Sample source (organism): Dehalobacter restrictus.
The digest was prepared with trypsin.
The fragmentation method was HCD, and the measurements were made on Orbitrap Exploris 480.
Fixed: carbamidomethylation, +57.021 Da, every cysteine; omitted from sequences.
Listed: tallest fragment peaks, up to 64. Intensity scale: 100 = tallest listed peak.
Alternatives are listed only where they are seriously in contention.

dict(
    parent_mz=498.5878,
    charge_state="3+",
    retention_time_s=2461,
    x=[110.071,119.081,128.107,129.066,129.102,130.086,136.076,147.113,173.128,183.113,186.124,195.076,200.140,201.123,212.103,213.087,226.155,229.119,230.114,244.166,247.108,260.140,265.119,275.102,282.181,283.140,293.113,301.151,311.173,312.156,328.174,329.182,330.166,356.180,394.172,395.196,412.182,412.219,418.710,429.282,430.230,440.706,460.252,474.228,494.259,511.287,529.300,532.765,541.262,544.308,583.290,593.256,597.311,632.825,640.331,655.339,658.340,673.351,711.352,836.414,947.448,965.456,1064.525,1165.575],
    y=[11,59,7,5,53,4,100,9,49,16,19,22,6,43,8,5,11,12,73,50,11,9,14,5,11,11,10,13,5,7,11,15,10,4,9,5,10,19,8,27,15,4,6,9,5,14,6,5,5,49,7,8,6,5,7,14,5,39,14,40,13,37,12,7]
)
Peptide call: TQVTVEYEDGKPK, firm, 99%
Modifications: none | Calculated monoisotopic mass: 1492.7409 Da | Precursor error: +0.4 ppm | Intensity explained: 79% | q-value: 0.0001 | Source protein: S-adenosylmethionine synthase (metK, A0A857DKX2) | Organism: Dehalobacter restrictus | Measured neutral mass: 1492.742 Da
Annotation: Y immonium = 136.076; b2 = 230.114; y1-H2O = 129.102; y2 = 244.166; y5 = 544.308; int. VT-CO = 173.128; int. VT = 201.123; y7 = 836.414; y6 = 673.351; y8 = 965.456; y4 = 429.282; b4-H2O = 412.219; int. GK = 186.124; int. VT-H2O = 183.113; b3 = 329.182; b4 = 430.230; y6-H2O = 655.339; b5-H2O = 511.287; int. EY-CO = 265.119; y8-H2O = 947.448; int. DGK = 301.151; y9 = 1064.525; int. VE = 229.119; y2-H2O = 226.155; y6-H2O++ = 328.174; int. TVE = 330.166; int. EY = 293.113; y8-H2O++ = 474.228; y1 = 147.113; b2-H2O = 212.103; y7++ = 418.710; y10++ = 583.290; b6-H2O = 640.331; b3-NH3 = 312.156; y10 = 1165.575; b5 = 529.300; b6 = 658.340; b3-H2O = 311.173; int. EY-H2O = 275.102; y9++ = 532.765; b2-NH3 = 213.087; y11++ = 632.825; y1-NH3 = 130.086